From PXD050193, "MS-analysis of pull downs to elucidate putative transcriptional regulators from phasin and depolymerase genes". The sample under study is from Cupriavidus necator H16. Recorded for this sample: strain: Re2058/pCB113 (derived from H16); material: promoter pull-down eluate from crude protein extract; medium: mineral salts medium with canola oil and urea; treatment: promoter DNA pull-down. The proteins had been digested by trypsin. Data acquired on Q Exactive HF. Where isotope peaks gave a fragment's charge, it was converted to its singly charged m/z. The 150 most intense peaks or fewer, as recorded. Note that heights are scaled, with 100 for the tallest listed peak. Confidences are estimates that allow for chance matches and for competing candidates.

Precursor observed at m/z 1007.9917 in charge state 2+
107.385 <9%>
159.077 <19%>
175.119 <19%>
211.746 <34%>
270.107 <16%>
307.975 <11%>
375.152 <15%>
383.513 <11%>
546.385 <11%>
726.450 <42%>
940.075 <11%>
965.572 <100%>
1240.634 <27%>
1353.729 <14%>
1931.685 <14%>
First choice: DATTGDTLC(+57.02)DPAAPIVLER (good)
Elemental formula: C84H139N23O32S; Precursor error: +0.6 ppm; Matched intensity: 71%; Bonds covered: 5 of 18; Source protein: Elongation factor G (fusA, Q0K611); Species: Cupriavidus necator; Residues the ladder does not order: D1-T7, C9-D10, P11-A13, P14-E18
Peaks accounted for: 159.08 is a_2, 175.12 is y_1, 270.11 is b_3-H2O, 375.15 is internal-TTGD, 726.45 is y_6, 965.57 is y_9, 1240.63 is y_11, 1353.73 is y_12